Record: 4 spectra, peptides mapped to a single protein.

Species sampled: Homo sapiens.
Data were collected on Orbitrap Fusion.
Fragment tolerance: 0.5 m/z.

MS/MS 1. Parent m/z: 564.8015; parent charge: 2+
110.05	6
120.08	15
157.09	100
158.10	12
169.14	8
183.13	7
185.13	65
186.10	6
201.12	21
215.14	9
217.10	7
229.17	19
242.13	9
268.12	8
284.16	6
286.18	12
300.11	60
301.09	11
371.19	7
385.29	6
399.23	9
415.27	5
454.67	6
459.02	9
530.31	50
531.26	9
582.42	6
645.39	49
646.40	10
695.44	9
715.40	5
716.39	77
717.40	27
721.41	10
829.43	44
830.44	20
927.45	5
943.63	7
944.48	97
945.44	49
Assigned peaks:
* 286.18 = y2
* 399.23 = y3
* 530.31 = y4
* 645.39 = y5
* 716.39 = y6
* 829.43 = y7
* 415.27 = y7^2
* 944.48 = y8
* 300.11 = b3
* 268.12 = y2-H2O
* 157.09 = a2
* 385.29 = a4
* 185.13 = y1 or b2
* 531.26 = y4 iso1
* 646.40 = y5 iso1
* 717.40 = y6 iso1
* 830.44 = y7 iso1
* 945.44 = y8 iso1
Top hit: ALDLADMITR[Label:13C(6)15N(4)] (prob. 99%)

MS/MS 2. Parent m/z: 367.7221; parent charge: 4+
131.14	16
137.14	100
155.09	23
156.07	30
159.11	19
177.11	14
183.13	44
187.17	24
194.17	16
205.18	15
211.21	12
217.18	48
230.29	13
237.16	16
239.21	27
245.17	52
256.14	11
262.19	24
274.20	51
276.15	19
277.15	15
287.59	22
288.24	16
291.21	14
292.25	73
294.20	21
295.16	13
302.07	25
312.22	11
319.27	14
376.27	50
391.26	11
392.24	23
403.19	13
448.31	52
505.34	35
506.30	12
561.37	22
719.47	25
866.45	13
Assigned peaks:
* 155.09 = y1
* 292.25 = y2
* 391.26 = y3
* 448.31 = y4
* 561.37 = y5
* 719.47 = y7
* 866.45 = y8
* 159.11 = b2
* 392.24 = b4
* 505.34 = b5
* 137.14 = y1-H2O
* 274.20 = y2-H2O
* 131.14 = a2
* 506.30 = b5 iso1
Top hit: TGK[Label:13C(6)15N(2)]PLPFGTLGVHK[Label:13C(6)15N(2)] (prob. 99%)

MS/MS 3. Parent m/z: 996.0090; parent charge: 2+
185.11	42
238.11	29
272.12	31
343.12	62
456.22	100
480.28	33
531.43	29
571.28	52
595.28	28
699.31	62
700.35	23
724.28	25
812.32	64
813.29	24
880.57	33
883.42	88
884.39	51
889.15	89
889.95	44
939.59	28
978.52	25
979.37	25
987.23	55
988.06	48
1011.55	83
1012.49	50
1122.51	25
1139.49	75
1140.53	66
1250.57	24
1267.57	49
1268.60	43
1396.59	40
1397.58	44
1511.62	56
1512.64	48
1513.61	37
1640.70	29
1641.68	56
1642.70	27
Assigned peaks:
* 185.11 = y1
* 272.12 = y2
* 343.12 = y3
* 456.22 = y4
* 571.28 = y5
* 699.31 = y6
* 812.32 = y7
* 883.42 = y8
* 1011.55 = y9
* 1139.49 = y10
* 1267.57 = y11
* 1396.59 = y12
* 1511.62 = y13
* 1640.70 = y14
* 889.15 = y15^2
* 939.59 = y16^2
* 480.28 = b4
* 595.28 = b5
* 724.28 = b6
* 1122.51 = y10-NH3
* 1250.57 = y11-NH3
* 987.23 = prec-H2O^2
* 700.35 = y6 iso1
* 813.29 = y7 iso1
* 884.39 = y8 iso1
* 1012.49 = y9 iso1
* 1140.53 = y10 iso1
* 1268.60 = y11 iso1
* 1397.58 = y12 iso1
* 1512.64 = y13 iso1
Top hit: LTK[Label:13C(6)15N(2)]EDEQQQALQDIASR[Label:13C(6)15N(4)] (prob. 99%)

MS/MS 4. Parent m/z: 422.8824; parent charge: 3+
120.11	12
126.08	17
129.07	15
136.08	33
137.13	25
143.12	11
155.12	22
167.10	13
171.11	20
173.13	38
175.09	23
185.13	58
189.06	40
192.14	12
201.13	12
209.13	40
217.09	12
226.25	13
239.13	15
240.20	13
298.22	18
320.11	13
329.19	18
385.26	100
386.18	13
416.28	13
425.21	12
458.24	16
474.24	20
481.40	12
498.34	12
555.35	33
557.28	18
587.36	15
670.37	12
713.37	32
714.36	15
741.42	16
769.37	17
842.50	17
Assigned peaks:
* 185.13 = y1
* 298.22 = y2
* 385.26 = y3
* 498.34 = y4
* 555.35 = y5
* 670.37 = y6
* 741.42 = y7
* 842.50 = y8
* 217.09 = b2
* 425.21 = b4
* 769.37 = b8
* 167.10 = y1-H2O
* 189.06 = a2
* 481.40 = y9-H2O^2 or y4-NH3
* 386.18 = y3 iso1
Top hit: SEAHTADGISIR[Label:13C(6)15N(4)] (prob. 99%)

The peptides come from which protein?
DNA ligase 3 (LIG3, P49916).

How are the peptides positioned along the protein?
LTKEDEQQQALQDIASR (387-403), TGKPLPFGTLGVHK (568-581), ALDLADMITR (639-648), SEAHTADGISIR (792-803).

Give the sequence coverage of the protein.
Of the 1009 residues in the protein, the peptides cover 53, or 5%.